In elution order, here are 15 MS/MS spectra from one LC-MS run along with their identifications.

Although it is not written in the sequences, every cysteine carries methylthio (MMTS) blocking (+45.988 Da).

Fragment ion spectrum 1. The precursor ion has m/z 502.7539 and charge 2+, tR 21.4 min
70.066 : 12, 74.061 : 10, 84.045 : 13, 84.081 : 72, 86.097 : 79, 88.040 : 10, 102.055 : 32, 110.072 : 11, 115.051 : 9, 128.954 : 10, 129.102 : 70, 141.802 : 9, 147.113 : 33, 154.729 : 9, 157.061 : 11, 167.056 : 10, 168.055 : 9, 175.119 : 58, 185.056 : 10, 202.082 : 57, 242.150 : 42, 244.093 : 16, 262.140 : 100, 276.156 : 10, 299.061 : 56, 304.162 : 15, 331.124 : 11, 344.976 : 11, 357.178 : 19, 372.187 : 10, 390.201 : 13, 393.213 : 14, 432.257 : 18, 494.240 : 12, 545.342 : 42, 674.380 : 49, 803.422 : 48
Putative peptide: SNEELKER
P(correct): 99%
PTMs: none; Molecular formula: C40H69N13O17; Theoretical neutral mass: 1003.4934 Da; Cleavages seen: 6 of 7
Fragment annotation: immonium E-H2O at 84.045, immonium K-NH3 at 84.081, immonium L/I at 86.097, immonium E at 102.055, y1 at 175.119, b2-NH3 at 185.056, b2 at 202.082, NE internal at 244.093, y2 at 304.162, b3 at 331.124, y6-H2O++ at 393.213, y3 at 432.257, precursor-NH3++ at 494.240, y4 at 545.342, y5 at 674.380, y6 at 803.422

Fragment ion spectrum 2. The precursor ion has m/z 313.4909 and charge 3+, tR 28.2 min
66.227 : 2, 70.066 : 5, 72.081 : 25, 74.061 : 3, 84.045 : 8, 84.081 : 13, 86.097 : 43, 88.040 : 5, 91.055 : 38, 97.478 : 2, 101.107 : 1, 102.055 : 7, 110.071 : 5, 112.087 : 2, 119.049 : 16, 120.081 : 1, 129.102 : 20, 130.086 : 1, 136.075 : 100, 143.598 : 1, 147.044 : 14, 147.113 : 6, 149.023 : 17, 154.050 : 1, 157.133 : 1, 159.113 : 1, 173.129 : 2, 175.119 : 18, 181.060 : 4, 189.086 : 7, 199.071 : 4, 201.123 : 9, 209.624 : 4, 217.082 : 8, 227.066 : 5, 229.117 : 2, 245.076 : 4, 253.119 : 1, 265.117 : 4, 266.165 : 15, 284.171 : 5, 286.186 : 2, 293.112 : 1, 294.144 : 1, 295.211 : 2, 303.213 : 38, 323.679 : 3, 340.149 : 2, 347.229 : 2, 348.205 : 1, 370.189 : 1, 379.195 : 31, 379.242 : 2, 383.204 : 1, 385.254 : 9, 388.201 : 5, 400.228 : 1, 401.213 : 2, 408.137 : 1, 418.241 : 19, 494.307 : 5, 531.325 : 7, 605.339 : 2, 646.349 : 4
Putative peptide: YEDLDKR
P(correct): 99%
PTMs: none; Molecular formula: C40H63N11O15; Theoretical neutral mass: 937.4505 Da; Cleavages seen: 6 of 6
Fragment annotation: immonium E-H2O at 84.045, immonium K-NH3 at 84.081, immonium L/I at 86.097, immonium D at 88.040, immonium K at 101.107, immonium E at 102.055, immonium R-NH3 at 112.087, immonium Y at 136.075, y2-NH3++ at 143.598, y1 at 175.119, DL-CO internal at 201.123, y3++ at 209.624, ED-CO internal at 217.082, ED-H2O internal at 227.066, DL internal at 229.117, ED internal at 245.076, a2 at 265.117, y4++ at 266.165, y2-NH3 at 286.186, b2 at 293.112, y2 at 303.213, y5++ at 323.679, y6-H2O++ at 379.195, y6++ at 388.201, y3-H2O at 400.228, y3-NH3 at 401.213, b3 at 408.137, y3 at 418.241, y4 at 531.325, y5 at 646.349

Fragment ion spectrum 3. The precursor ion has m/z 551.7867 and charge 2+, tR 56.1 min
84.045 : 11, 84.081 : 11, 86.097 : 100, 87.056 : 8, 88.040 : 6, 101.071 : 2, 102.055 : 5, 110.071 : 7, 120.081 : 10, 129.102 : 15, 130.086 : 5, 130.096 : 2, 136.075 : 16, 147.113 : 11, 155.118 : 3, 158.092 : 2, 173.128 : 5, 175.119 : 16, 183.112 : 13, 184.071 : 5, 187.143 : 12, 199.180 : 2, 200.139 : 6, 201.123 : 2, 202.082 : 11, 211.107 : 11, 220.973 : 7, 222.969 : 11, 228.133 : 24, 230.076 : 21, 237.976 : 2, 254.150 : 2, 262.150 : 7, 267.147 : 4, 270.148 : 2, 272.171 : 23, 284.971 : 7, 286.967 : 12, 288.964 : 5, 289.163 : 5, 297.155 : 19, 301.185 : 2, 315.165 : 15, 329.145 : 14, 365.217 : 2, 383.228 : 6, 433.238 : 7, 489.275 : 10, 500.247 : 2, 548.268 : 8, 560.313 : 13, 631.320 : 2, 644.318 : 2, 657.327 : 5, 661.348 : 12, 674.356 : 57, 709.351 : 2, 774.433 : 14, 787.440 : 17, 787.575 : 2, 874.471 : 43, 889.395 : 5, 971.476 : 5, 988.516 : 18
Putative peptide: NDVLIDANTK
P(correct): 90%
PTMs: none; Molecular formula: C46H79N13O18; Theoretical neutral mass: 1101.5666 Da; Cleavages seen: 7 of 9
Fragment annotation: immonium K-NH3 at 84.081, immonium L/I at 86.097, a1 at 87.056, immonium D at 88.040, y1-H2O at 129.102, y1-NH3 at 130.086, y1 at 147.113, a2 at 202.082, b2 at 230.076, b3 at 329.145, y4 at 433.238, y5 at 548.268, y6-NH3 at 644.318, y6 at 661.348, y7 at 774.433, y9 at 988.516

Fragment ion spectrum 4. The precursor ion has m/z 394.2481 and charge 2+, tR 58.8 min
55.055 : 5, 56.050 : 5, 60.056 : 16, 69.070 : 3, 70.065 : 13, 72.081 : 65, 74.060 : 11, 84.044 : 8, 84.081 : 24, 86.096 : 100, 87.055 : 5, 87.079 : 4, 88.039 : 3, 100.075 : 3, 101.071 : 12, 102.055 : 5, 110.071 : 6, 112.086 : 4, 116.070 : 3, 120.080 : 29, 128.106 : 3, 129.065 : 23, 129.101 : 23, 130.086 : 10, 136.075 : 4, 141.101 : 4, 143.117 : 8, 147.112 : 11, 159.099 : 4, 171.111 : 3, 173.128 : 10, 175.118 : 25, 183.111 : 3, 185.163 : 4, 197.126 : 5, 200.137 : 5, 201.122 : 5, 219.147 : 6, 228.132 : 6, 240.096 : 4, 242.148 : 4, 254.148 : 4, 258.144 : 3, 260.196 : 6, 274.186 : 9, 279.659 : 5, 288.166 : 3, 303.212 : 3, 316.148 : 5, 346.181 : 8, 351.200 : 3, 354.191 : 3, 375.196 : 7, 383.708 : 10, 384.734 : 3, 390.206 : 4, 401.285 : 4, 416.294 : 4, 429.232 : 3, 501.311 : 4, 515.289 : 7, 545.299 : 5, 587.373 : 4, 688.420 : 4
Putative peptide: VTDVILK
P(correct): 98%
PTMs: none; Molecular formula: C36H66N8O11; Theoretical neutral mass: 786.4851 Da; Cleavages seen: 5 of 6
Fragment annotation: immonium V at 72.081, immonium T at 74.060, immonium K-NH3 at 84.081, immonium L/I at 86.096, immonium D at 88.039, y1-H2O at 129.101, y1-NH3 at 130.086, y1 at 147.112, a2 at 173.128, b2-H2O at 183.111, b2 at 201.122, y2 at 260.196, b3 at 316.148, TDVI internal at 429.232, y5 at 587.373, y6 at 688.420

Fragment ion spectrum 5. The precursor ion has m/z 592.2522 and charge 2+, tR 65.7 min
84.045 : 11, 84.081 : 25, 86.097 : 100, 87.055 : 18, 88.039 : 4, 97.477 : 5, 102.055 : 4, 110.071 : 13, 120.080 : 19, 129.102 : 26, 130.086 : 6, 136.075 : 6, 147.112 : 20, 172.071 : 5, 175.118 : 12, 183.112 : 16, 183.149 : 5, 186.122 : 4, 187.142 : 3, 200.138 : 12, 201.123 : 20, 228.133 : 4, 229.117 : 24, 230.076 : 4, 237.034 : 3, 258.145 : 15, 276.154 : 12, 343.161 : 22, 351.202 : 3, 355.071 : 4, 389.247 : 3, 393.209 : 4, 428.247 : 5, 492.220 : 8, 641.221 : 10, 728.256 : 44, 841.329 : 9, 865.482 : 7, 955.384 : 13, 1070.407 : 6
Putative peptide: LDNISCTDEK
P(correct): 99%
PTMs: only the fixed ones; Molecular formula: C46H78N12O20S2; Theoretical neutral mass: 1182.4897 Da; Cleavages seen: 7 of 9
Fragment annotation: immonium E-H2O at 84.045, immonium K-NH3 at 84.081, immonium L/I at 86.097, immonium N at 87.055, immonium D at 88.039, immonium E at 102.055, y1-H2O at 129.102, y1-NH3 at 130.086, y1 at 147.112, NI-CO internal at 200.138, a2 at 201.123, NI internal at 228.133, b2 at 229.117, DN internal at 230.076, SC internal at 237.034, y2-H2O at 258.145, y2 at 276.154, b3 at 343.161, y5 at 641.221, y6 at 728.256, y8 at 955.384, y9 at 1070.407

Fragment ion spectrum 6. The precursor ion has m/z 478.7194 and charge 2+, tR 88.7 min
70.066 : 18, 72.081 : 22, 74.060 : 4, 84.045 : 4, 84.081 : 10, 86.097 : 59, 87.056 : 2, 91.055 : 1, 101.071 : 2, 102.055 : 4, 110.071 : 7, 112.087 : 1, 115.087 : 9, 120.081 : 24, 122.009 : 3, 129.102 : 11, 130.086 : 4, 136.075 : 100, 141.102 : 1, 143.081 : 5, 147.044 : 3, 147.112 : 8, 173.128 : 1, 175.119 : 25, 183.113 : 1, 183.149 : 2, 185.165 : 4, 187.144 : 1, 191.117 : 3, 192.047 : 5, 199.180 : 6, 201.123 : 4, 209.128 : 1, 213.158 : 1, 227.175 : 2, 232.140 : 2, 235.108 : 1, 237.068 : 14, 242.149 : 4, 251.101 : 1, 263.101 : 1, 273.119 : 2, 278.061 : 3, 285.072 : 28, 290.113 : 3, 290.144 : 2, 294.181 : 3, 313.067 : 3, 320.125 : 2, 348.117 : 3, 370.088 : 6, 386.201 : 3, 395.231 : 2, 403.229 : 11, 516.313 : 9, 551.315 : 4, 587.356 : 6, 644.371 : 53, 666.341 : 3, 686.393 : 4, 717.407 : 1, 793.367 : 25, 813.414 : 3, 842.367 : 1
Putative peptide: YCGAILDR
P(correct): 99%
PTMs: only the fixed ones; Molecular formula: C40H65N11O12S2; Theoretical neutral mass: 955.4256 Da; Cleavages seen: 7 of 7
Fragment annotation: immonium L/I at 86.097, immonium R-NH3 at 112.087, immonium Y at 136.075, y1 at 175.119, IL-CO internal at 199.180, IL internal at 227.175, GAI internal at 242.149, y2-NH3 at 273.119, CGA internal at 278.061, a2 at 285.072, y2 at 290.144, y5++ at 294.181, b2 at 313.067, b3 at 370.088, y3-NH3 at 386.201, y3 at 403.229, y4 at 516.313, y5 at 587.356, y6 at 644.371, y7 at 793.367

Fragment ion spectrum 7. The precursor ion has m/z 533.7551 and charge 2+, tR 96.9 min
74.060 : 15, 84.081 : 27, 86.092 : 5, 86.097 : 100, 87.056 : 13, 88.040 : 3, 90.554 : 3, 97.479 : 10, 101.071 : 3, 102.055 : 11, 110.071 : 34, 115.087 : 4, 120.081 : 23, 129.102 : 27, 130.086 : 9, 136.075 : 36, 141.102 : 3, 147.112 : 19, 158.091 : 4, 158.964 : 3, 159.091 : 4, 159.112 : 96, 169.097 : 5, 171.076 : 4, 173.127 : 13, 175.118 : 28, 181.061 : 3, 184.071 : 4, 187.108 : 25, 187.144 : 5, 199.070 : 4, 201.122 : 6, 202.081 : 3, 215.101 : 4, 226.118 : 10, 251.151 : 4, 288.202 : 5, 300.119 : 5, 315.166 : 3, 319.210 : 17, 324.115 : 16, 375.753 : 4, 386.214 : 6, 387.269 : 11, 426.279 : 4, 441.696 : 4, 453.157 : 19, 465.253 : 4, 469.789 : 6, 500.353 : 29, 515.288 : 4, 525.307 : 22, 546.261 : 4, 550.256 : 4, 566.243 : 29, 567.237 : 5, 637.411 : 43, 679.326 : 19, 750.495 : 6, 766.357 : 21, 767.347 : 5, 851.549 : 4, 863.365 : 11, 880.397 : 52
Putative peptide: SVNSLIECR
P(correct): 99%
PTMs: only the fixed ones; Molecular formula: C42H75N13O15S2; Theoretical neutral mass: 1065.4947 Da; Cleavages seen: 7 of 8
Fragment annotation: immonium L/I at 86.097, immonium N at 87.056, immonium E at 102.055, y1-NH3 at 158.091, a2 at 159.112, b2-H2O at 169.097, SL-CO internal at 173.127, y1 at 175.118, NS-H2O internal at 184.071, b2 at 187.108, SL internal at 201.122, NS internal at 202.081, NSL internal at 315.166, y2 at 324.115, y3 at 453.157, y4 at 566.243, y5 at 679.326, y6 at 766.357, y7-NH3 at 863.365, y7 at 880.397

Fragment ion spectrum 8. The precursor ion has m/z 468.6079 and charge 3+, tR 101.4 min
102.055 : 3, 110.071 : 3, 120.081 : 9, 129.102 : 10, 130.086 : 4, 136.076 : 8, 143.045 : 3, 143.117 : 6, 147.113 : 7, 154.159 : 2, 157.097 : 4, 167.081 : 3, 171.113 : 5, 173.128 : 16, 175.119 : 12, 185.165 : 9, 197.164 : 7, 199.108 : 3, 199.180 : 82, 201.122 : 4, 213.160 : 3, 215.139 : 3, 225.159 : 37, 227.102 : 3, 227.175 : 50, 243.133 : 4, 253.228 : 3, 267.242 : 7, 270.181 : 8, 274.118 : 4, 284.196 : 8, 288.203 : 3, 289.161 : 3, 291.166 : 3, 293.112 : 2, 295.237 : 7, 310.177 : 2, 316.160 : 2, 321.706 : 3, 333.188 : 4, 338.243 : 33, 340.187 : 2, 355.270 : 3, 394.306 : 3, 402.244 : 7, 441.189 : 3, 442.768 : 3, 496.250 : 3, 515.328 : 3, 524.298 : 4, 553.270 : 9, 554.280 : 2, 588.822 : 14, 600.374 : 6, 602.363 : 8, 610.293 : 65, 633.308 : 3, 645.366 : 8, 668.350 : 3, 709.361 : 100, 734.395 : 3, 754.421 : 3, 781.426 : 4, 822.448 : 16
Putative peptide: ILEYIETPLRR with an M+1 precursor
P(correct): 85%
PTMs: none; Molecular formula: C64H107N17O18; Theoretical neutral mass: 1401.7980 Da; Cleavages seen: 6 of 10
Fragment annotation: immonium E at 102.055, immonium Y at 136.076, y1 at 175.119, a2 at 199.180, b2 at 227.175, y5++ at 321.706, y7++ at 442.768, y8++ at 524.298, y9++ at 588.822, y10++ at 645.366, y6-NH3 at 754.421

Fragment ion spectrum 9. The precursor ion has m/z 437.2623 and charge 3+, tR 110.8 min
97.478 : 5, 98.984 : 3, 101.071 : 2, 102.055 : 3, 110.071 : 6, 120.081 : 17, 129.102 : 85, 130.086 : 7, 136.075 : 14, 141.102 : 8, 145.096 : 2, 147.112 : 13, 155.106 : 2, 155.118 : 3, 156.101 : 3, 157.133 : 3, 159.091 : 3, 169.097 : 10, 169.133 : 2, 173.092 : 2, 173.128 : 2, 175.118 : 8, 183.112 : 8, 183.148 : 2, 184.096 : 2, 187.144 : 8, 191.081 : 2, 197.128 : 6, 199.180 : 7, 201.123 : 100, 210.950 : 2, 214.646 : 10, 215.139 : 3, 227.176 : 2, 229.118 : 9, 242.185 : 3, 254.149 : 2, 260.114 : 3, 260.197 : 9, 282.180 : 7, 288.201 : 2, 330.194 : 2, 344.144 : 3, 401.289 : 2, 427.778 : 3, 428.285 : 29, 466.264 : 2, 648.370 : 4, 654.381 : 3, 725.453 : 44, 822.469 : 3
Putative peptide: DLDLKPSLPAIK
P(correct): 99%
PTMs: none; Molecular formula: C60H104N14O18; Theoretical neutral mass: 1308.7653 Da; Cleavages seen: 6 of 11
Fragment annotation: y1-H2O at 129.102, y1-NH3 at 130.086, PA-CO internal at 141.102, y1 at 147.112, PA internal at 169.097, a2 at 201.123, y4++ at 214.646, b2 at 229.118, y2-H2O at 242.185, y2 at 260.197, LPA internal at 282.180, b3 at 344.144, y4 at 428.285, PSLPA internal at 466.264, y7 at 725.453

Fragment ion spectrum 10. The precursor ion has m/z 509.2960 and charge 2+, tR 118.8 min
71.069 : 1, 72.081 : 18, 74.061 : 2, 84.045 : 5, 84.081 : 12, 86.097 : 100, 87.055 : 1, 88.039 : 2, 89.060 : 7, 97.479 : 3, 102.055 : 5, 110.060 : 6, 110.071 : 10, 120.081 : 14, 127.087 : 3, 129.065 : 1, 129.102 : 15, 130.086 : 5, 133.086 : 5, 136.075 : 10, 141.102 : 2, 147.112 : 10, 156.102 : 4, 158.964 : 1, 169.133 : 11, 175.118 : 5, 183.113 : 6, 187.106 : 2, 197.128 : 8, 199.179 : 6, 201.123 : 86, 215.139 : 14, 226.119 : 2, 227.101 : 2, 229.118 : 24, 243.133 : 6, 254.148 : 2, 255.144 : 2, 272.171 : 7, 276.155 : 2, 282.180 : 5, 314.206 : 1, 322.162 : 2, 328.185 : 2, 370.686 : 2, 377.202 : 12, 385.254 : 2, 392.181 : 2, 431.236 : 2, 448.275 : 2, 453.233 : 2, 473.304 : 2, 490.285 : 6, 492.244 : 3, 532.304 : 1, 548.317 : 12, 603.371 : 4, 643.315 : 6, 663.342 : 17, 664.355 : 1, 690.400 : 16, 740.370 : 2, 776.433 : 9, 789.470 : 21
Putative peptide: DIVSLITEK
P(correct): 99%
PTMs: none; Molecular formula: C45H80N10O16; Theoretical neutral mass: 1016.5754 Da; Cleavages seen: 7 of 8
Fragment annotation: immonium V at 72.081, immonium T at 74.061, immonium E-H2O at 84.045, immonium K-NH3 at 84.081, immonium L/I at 86.097, a1 at 88.039, immonium E at 102.055, y1-H2O at 129.102, y1-NH3 at 130.086, y1 at 147.112, VS internal at 187.106, IT-H2O internal at 197.128, a2 at 201.123, IT internal at 215.139, b2 at 229.118, y2 at 276.155, SLI internal at 314.206, b3 at 328.185, y3 at 377.202, y4 at 490.285, y5 at 603.371, y6 at 690.400, y7 at 789.470

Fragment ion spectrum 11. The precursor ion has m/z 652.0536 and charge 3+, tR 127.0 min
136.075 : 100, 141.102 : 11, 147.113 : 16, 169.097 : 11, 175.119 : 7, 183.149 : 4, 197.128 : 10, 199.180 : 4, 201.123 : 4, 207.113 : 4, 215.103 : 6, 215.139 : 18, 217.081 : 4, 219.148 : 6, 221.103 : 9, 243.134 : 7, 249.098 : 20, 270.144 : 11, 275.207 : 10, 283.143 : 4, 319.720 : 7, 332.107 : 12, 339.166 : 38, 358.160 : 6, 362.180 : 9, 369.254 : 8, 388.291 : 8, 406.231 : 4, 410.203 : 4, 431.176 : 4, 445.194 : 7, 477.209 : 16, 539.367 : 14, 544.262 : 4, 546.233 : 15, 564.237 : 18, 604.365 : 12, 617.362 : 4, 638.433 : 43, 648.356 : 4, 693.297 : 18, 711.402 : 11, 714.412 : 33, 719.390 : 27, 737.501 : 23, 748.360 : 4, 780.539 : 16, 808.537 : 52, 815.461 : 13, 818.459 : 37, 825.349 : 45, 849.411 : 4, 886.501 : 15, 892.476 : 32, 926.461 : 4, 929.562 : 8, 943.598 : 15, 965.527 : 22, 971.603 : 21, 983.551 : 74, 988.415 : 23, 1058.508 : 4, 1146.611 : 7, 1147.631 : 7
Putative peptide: RIAVVVVAYPATPLIESR
P(correct): 99%
PTMs: none; Molecular formula: C90H152N24O24; Theoretical neutral mass: 1953.1411 Da; Cleavages seen: 10 of 17
Fragment annotation: immonium Y at 136.075, PA-CO internal at 141.102, PA internal at 169.097, y1 at 175.119, IE-CO internal at 215.139, ES internal at 217.081, IE internal at 243.134, PAT internal at 270.144, b6++ at 319.720, b7++ at 369.254, b5 at 539.367, y5 at 617.362, b6 at 638.433, y6 at 714.412, b7 at 737.501, a8 at 780.539, b8 at 808.537, y7 at 815.461, y8 at 886.501, b9 at 971.603, y9 at 983.551, y10 at 1146.611

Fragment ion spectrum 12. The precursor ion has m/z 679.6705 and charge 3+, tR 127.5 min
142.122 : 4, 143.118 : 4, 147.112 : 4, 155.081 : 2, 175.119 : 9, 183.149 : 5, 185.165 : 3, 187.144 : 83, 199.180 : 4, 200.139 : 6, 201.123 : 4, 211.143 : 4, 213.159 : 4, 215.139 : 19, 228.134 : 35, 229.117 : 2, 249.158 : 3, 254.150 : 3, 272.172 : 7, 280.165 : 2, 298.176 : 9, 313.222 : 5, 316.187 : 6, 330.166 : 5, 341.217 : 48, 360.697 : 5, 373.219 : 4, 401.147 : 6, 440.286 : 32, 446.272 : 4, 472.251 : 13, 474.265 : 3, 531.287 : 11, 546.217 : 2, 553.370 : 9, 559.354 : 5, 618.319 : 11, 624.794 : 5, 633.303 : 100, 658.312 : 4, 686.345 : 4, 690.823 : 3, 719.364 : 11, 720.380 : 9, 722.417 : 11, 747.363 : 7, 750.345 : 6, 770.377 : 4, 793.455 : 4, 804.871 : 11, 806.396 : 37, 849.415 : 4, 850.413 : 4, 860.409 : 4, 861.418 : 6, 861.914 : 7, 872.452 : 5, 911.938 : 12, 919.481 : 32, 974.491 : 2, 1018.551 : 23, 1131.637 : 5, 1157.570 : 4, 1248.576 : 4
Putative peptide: TITIDLDPGFEDGRQFGR
P(correct): 90%
PTMs: none; Molecular formula: C89H137N25O30; Theoretical neutral mass: 2035.9963 Da; Cleavages seen: 8 of 17
Fragment annotation: PG internal at 155.081, y1 at 175.119, a2 at 187.144, ID-CO internal at 201.123, b2 at 215.139, ID internal at 229.117, b3-H2O at 298.176, b3 at 316.187, TID internal at 330.166, y6++ at 360.697, PGFED internal at 546.217, y11-NH3++ at 624.794, y11++ at 633.303, y12++ at 690.823, y6 at 720.380, y13++ at 747.363, y14++ at 804.871, y15++ at 861.418, y15++ 13C at 861.914, y16++ at 911.938, y11-NH3 at 1248.576

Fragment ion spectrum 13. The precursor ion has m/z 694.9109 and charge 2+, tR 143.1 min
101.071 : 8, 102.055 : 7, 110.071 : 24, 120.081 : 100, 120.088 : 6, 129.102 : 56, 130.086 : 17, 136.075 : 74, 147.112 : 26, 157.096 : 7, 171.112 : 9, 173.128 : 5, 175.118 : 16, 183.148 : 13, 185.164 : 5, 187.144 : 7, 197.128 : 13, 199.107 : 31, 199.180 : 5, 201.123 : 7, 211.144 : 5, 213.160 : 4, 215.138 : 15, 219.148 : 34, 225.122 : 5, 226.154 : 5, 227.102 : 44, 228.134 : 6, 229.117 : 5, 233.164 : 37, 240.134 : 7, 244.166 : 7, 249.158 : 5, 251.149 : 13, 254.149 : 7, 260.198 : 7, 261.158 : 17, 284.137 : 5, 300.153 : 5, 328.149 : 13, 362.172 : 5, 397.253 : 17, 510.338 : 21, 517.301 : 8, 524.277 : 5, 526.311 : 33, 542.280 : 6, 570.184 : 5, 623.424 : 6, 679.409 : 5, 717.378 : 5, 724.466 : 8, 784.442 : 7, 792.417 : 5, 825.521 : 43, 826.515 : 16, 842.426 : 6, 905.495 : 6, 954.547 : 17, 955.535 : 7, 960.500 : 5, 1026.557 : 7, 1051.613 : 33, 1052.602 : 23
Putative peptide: (pyro)-QLLPETTIIHLK
P(correct): 99%
PTMs: cyclisation to pyroglutamate on the N-terminus; Molecular formula: C65H109N15O18; Theoretical neutral mass: 1387.8075 Da; Cleavages seen: 10 of 11
Fragment annotation: immonium Q at 101.071, immonium E at 102.055, immonium H at 110.071, y1-H2O at 129.102, y1-NH3 at 130.086, y1 at 147.112, a2 at 197.128, b2 at 225.122, y2 at 260.198, PET internal at 328.149, y3 at 397.253, y4 at 510.338, y9-H2O++ at 517.301, y9++ at 526.311, PETTI internal at 542.280, y5 at 623.424, y6 at 724.466, y7 at 825.521, y8 at 954.547, y9 at 1051.613

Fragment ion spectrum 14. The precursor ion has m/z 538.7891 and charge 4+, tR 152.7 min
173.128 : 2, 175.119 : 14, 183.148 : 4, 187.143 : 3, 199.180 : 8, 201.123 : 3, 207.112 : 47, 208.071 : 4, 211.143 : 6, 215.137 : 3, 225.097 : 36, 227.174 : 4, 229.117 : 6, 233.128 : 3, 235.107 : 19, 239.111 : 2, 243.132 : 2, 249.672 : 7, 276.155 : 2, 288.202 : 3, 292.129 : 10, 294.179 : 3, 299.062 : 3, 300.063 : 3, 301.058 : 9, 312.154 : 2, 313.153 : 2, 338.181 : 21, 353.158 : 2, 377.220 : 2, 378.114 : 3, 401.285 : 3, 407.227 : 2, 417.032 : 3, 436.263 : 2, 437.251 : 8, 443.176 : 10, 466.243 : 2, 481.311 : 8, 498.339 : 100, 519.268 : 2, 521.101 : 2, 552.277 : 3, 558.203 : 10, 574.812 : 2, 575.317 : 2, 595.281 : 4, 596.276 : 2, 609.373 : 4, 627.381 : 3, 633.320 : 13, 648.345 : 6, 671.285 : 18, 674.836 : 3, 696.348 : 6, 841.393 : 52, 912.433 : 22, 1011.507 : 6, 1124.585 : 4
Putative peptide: SHIVDEDKLLDM(ox)LEPLLR
P(correct): 99%
PTMs: oxidation on M12; Molecular formula: C94H158N24O31S; Theoretical neutral mass: 2151.1246 Da; Cleavages seen: 11 of 17
Fragment annotation: y1 at 175.119, PL-CO internal at 183.148, LL-CO internal at 199.180, LD-CO internal at 201.123, PL internal at 211.143, LE-CO internal at 215.137, b2 at 225.097, LL internal at 227.174, LD internal at 229.117, LE internal at 243.132, y4++ at 249.672, y2 at 288.202, b3 at 338.181, y3 at 401.285, b4 at 437.251, y4-NH3 at 481.311, y4 at 498.339, b9++ at 519.268, b5 at 552.277, y5-H2O at 609.373, y5 at 627.381, b11++ at 633.320

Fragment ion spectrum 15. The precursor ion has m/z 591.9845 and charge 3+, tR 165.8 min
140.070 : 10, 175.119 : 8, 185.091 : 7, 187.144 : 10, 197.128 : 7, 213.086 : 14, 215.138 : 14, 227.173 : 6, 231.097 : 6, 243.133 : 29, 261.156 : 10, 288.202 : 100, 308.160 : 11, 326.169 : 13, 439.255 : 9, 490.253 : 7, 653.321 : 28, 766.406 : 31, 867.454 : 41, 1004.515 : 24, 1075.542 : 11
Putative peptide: ETLLELAHTLYSDLR
P(correct): 99%
PTMs: none; Molecular formula: C79H128N20O26; Theoretical neutral mass: 1772.9309 Da; Cleavages seen: 9 of 14
Fragment annotation: y1 at 175.119, TL-CO internal at 187.144, TL-H2O internal at 197.128, b2-H2O at 213.086, TL internal at 215.138, LL internal at 227.173, b2 at 231.097, LE internal at 243.133, y2 at 288.202, b3-H2O at 326.169, b4-H2O at 439.255, y4 at 490.253, y5 at 653.321, y6 at 766.406, y7 at 867.454, y8 at 1004.515, y9 at 1075.542

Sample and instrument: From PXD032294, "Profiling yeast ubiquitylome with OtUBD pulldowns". Sampled organism(s): Saccharomyces cerevisiae. Sample details: material: whole cell lysate, affinity pulldown eluate; medium: YPD; time: mid-exponential phase. Enzyme: trypsin. These spectra were measured on Q Exactive.